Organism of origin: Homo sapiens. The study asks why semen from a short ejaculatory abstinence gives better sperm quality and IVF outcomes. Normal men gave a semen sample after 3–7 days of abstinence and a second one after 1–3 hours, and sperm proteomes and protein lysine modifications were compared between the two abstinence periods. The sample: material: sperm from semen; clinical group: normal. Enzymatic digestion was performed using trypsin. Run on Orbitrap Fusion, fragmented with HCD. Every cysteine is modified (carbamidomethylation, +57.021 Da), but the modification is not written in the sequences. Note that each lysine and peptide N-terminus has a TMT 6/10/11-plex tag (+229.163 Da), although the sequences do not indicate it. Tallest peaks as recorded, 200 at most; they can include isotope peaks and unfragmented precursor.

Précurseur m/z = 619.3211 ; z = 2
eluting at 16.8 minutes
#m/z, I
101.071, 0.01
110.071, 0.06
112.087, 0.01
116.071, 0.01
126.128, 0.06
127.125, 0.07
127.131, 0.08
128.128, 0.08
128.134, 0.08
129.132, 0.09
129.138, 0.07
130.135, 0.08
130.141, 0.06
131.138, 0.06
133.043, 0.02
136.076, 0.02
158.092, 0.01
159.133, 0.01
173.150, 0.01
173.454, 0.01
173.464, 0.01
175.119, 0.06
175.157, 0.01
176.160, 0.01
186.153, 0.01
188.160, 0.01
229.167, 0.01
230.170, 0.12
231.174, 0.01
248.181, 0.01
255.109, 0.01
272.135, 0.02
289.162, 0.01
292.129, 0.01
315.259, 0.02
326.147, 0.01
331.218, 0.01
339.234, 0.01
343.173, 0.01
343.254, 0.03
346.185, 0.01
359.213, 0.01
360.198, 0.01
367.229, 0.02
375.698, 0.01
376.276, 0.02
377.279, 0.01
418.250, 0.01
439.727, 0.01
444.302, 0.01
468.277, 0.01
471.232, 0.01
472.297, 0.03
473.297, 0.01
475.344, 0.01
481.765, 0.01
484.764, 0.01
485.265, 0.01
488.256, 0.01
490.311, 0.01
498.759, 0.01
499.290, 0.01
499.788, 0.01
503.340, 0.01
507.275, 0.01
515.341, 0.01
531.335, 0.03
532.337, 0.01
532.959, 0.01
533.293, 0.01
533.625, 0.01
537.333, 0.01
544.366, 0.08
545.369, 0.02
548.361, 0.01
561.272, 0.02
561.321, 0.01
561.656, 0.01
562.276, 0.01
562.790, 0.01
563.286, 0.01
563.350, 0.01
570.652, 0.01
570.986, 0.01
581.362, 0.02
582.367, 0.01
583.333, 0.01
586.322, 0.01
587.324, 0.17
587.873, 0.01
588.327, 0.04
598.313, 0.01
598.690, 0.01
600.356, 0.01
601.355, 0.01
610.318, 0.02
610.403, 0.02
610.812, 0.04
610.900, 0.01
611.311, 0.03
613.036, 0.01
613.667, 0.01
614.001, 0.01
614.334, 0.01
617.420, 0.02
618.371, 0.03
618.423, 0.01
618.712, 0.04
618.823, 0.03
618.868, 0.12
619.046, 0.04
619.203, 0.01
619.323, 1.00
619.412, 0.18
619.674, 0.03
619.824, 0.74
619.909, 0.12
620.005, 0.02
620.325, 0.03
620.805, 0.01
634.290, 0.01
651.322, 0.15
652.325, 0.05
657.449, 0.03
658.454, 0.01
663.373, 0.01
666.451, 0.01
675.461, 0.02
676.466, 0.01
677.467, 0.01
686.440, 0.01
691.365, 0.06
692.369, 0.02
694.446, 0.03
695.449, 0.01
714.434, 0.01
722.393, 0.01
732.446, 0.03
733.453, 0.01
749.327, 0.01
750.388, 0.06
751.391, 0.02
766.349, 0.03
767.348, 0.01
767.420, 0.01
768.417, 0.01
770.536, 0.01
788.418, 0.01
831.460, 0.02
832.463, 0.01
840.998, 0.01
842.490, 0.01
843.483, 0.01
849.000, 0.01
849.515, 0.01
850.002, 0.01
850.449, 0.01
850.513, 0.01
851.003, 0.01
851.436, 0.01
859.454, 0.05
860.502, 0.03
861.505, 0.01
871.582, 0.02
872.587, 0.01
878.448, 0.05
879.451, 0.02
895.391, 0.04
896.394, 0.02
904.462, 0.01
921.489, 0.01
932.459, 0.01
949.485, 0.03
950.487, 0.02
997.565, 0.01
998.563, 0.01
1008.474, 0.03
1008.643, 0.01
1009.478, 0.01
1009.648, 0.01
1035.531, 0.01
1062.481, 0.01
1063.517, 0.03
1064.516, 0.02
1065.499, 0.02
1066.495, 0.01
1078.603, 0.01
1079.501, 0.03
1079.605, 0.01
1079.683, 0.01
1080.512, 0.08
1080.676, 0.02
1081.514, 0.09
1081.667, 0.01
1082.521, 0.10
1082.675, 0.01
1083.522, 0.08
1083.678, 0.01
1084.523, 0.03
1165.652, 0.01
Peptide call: LEDYQANR (0.99)
Chemical formula: C50[13C]4H85N14[15N]O18; Monoisotopic mass: 1236.6302 Da; Share of listed intensity explained: 61%; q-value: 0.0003; Protein match: Nuclear pore complex protein Nup98-Nup96 (NUP98, P52948); Species: Homo sapiens; Residues the ladder does not order: none
Assigned peaks: immonium Q (101.07), immonium R-NH3 (112.09), reporter (126.13), reporter (127.13), reporter (127.13), reporter (128.13), reporter (128.13), reporter (129.13), reporter (129.14), reporter (130.14), reporter (130.14), reporter (131.14), immonium Y (136.08), y1-NH3 (158.09), y1 (175.12), tag ion (230.17), tag ion isotope (231.17), y2-NH3 (272.14), y2 (289.16), a1 (315.26), y3-NH3 (343.17), b1 (343.25), y3 (360.20), a2 (444.30), y4-NH3 (471.23), b2 (472.30), b2 isotope (473.30), y4 (488.26), b3 (587.32), b3 isotope (588.33), precursor-H2O 2+ (610.32), precursor-NH3 2+ (610.81), precursor-NH3 2+ isotope (611.31), precursor 2+ (619.32), precursor 2+ isotope (619.82), precursor 2+ 2nd isotope (620.33), y5-NH3 (634.29), y5 (651.32), y5 isotope (652.33), a4 (722.39), y6-NH3 (749.33), b4 (750.39), b4 isotope (751.39), y6 (766.35), y6 isotope (767.35), a5 (850.45), b5 (878.45), b5 isotope (879.45), y7 (895.39), y7 isotope (896.39), a6 (921.49), b6-NH3 (932.46), b6 (949.49), b6 isotope (950.49), a7 (1035.53), b7 (1063.52), b7 isotope (1064.52)